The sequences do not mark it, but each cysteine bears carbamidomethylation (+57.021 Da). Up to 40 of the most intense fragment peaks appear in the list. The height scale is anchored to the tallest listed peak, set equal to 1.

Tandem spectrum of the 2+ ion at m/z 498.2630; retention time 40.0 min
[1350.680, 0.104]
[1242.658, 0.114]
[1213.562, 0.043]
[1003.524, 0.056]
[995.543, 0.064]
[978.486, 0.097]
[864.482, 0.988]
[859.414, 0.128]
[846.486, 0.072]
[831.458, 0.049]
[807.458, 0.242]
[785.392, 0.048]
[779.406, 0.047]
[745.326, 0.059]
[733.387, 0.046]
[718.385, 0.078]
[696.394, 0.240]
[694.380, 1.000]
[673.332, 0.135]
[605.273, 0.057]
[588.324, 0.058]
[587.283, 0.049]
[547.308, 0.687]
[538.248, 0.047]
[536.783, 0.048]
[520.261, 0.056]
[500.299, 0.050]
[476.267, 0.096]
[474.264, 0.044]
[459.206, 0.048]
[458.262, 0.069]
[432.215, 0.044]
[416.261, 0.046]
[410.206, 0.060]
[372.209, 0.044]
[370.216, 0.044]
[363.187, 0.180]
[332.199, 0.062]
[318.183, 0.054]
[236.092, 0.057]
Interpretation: MGLFALSEK (confidence 0.99)
Modified residues: none
Calculated monoisotopic mass: 994.5158 Da
Share of listed intensity explained: 64%
Backbone bonds with an ion: 6 of 8
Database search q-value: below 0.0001
Protein match: Beta-xylosidase (SAMN05444388_1074, A0A1M5QFW5)
Residues: 507-515
Organism: Flavobacterium johnsoniae
Precursor neutral mass: 994.511 Da
Order not shown by the fragments: S7-K9
Assigned peaks:
| m/z | ion |
|---|---|
| 318.183 | internal GLF |
| 332.199 | internal LFA |
| 363.187 | y3 |
| 458.262 | y4-H2O |
| 476.267 | y4 |
| 520.261 | b5 |
| 547.308 | y5 |
| 694.380 | y6 |
| 807.458 | y7 |
| 846.486 | y8-H2O |
| 864.482 | y8 |

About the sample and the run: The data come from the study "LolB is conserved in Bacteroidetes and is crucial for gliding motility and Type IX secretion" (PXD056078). Sample organism: Flavobacterium johnsoniae. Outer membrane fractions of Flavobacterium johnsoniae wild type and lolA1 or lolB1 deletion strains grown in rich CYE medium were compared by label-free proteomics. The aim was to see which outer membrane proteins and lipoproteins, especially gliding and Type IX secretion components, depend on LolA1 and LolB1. The digest was prepared with trypsin. Mass spectrometer: timsTOF Pro.